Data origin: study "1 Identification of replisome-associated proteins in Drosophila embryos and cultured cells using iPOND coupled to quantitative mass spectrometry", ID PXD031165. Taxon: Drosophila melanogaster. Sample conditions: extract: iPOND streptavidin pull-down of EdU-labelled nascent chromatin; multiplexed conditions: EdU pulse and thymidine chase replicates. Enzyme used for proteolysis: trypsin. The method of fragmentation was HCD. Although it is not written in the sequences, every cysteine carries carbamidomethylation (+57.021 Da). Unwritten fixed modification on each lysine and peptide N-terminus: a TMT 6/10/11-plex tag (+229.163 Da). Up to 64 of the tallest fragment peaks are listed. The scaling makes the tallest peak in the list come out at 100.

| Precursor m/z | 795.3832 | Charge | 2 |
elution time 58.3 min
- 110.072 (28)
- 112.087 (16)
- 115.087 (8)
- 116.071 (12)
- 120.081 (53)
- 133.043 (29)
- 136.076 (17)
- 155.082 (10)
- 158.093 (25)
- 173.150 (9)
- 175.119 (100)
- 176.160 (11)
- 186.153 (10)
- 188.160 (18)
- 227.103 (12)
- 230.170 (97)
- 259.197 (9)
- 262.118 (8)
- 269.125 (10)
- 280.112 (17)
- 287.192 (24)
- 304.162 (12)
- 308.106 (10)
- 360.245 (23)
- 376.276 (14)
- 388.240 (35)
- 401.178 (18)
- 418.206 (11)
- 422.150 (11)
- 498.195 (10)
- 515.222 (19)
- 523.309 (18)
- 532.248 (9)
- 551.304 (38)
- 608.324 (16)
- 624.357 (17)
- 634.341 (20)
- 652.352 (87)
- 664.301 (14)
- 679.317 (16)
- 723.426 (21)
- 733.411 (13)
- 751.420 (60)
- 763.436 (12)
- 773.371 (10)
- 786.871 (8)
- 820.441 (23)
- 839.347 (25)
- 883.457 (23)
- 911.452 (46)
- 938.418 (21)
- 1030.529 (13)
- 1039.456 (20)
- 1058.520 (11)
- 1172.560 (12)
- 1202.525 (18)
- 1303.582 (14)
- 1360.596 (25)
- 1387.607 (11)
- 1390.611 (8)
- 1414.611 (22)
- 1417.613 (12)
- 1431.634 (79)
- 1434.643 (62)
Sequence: GTYTVCFNNER 99%
Modifications: only the fixed ones; Mass error: +0.7 ppm; Share of listed intensity explained: 70%; Cleavages seen: 10 of 10; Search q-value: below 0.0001; Protein's organism: Drosophila melanogaster; Precursor neutral mass: 1588.752 Da; Order not shown by the fragments: none
Ion assignments:
- 110.072 (28) (?)
- 112.087 (16) (immonium R-NH3)
- 115.087 (8) (?)
- 116.071 (12) (?)
- 120.081 (53) (immonium F)
- 133.043 (29) (immonium C(cam))
- 136.076 (17) (immonium Y)
- 155.082 (10) (?)
- 158.093 (25) (y1-NH3)
- 173.150 (9) (?)
- 175.119 (100) (y1)
- 176.160 (11) (?)
- 186.153 (10) (?)
- 188.160 (18) (?)
- 227.103 (12) (?)
- 230.170 (97) (tag ion)
- 259.197 (9) (a1)
- 262.118 (8) (int(FN))
- 269.125 (10) (?)
- 280.112 (17) (int(CF-CO))
- 287.192 (24) (b1)
- 304.162 (12) (y2)
- 308.106 (10) (int(CF))
- 360.245 (23) (a2)
- 376.276 (14) (?)
- 388.240 (35) (b2)
- 401.178 (18) (y3-NH3)
- 418.206 (11) (y3)
- 422.150 (11) (int(CFN))
- 498.195 (10) (?)
- 515.222 (19) (y4-NH3)
- 523.309 (18) (a3)
- 532.248 (9) (y4)
- 551.304 (38) (b3)
- 608.324 (16) (?)
- 624.357 (17) (a4)
- 634.341 (20) (b4-H2O)
- 652.352 (87) (b4)
- 664.301 (14) (?)
- 679.317 (16) (y5)
- 723.426 (21) (a5)
- 733.411 (13) (b5-H2O)
- 751.420 (60) (b5)
- 763.436 (12) (?)
- 773.371 (10) (?)
- 786.871 (8) (parent-NH3^2+)
- 820.441 (23) (?)
- 839.347 (25) (y6)
- 883.457 (23) (a6)
- 911.452 (46) (b6)
- 938.418 (21) (y7)
- 1030.529 (13) (a7)
- 1039.456 (20) (y8)
- 1058.520 (11) (b7)
- 1172.560 (12) (b8)
- 1202.525 (18) (y9)
- 1303.582 (14) (y10)
- 1360.596 (25) (?)
- 1387.607 (11) (?)
- 1390.611 (8) (?)
- 1414.611 (22) (?)
- 1417.613 (12) (?)
- 1431.634 (79) (?)
- 1434.643 (62) (?)